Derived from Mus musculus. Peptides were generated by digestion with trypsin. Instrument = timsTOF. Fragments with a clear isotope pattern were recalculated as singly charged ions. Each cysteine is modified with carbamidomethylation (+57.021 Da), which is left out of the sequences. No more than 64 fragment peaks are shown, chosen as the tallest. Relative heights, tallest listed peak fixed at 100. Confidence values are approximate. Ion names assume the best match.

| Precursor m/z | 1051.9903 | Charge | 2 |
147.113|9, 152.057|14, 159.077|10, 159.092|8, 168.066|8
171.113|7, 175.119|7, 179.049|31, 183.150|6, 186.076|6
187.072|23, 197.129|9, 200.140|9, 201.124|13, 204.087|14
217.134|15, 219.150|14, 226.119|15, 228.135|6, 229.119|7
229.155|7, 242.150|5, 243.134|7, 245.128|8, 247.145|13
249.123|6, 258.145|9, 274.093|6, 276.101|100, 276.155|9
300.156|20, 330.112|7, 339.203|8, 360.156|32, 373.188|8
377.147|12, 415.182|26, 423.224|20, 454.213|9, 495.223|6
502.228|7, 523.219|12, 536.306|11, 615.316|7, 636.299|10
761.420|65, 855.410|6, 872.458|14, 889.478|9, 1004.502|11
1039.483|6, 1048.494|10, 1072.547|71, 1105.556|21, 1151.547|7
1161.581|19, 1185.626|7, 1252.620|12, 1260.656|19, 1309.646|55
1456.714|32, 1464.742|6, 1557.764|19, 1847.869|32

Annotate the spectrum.
147.113 (y1) | 159.077 (a2) | 187.072 (b2) | 258.145 (y2-H2O) | 276.155 (y2) | 300.156 (b3) | 339.203 (int PQL) | 415.182 (b4) | 423.224 (y3) | 536.306 (y4) | 615.316 (int PQLFE) | 761.420 (y6) | 872.458 (y7-NH3) | 889.478 (y7) | 1004.502 (y8) | 1105.556 (y9) | 1252.620 (y10) | 1309.646 (y11) | 1456.714 (y12) | 1557.764 (y13)

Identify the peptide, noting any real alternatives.
DALDMTFGFTDQPQLFEK (prob. 0.99)

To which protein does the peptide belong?
Protein disulfide-isomerase A2 (Pdia2, D3Z6P0), residues 199 to 216.